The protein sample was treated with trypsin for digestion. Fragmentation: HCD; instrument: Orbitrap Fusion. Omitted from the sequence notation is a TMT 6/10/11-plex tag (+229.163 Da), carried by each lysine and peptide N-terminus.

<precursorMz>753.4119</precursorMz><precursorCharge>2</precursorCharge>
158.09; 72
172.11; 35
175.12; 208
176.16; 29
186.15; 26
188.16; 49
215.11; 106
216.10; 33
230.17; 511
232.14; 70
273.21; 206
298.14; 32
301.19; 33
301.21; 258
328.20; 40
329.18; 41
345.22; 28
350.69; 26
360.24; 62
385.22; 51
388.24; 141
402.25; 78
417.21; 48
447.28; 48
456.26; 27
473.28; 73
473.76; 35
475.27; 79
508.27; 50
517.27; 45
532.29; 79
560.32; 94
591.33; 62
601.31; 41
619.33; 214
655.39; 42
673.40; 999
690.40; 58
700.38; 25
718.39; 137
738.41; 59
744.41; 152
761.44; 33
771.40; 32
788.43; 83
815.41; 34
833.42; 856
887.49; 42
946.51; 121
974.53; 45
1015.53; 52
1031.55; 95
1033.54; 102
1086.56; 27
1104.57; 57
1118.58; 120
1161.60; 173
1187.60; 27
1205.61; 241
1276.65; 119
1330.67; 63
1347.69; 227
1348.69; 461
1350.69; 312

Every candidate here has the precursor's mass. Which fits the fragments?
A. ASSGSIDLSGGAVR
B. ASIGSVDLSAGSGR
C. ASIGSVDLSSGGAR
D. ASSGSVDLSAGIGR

ASSGSVDLSAGIGR (D). Number of matched b and y ions: 15 for A, 6 for B, 5 for C and 24 for D.

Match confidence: 99%
Ions assigned: 158.09: y_1-NH3 | 175.12: y_1 | 215.11: y_2-NH3 | 216.10: int(SAG) | 230.17: tag ion | 232.14: y_2 | 273.21: a_1 | 301.21: b_1 | 328.20: y_3-NH3 | 329.18: int(LSAG) | 345.22: y_3 | 360.24: a_2 | 385.22: y_4-NH3 | 388.24: b_2 | 402.25: y_4 | 447.28: a_3 | 456.26: y_5-NH3 | 473.28: y_5 | 475.27: b_3 | 532.29: b_4 | 560.32: y_6 | 591.33: a_5 | 601.31: b_5-H2O | 619.33: b_5 | 655.39: y_7-H2O | 673.40: y_7 | 690.40: a_6 | 700.38: b_6-H2O | 718.39: b_6 | 744.41: parent-H2O^2 | 771.40: y_8-NH3 | 788.43: y_8 | 815.41: b_7-H2O | 833.42: b_7 | 887.49: y_9 | 946.51: b_8 | 974.53: y_10 | 1015.53: b_9-H2O | 1031.55: y_11 | 1033.54: b_9 | 1086.56: b_10-H2O | 1104.57: b_10 | 1118.58: y_12 | 1161.60: b_11 | 1187.60: y_13-H2O | 1205.61: y_13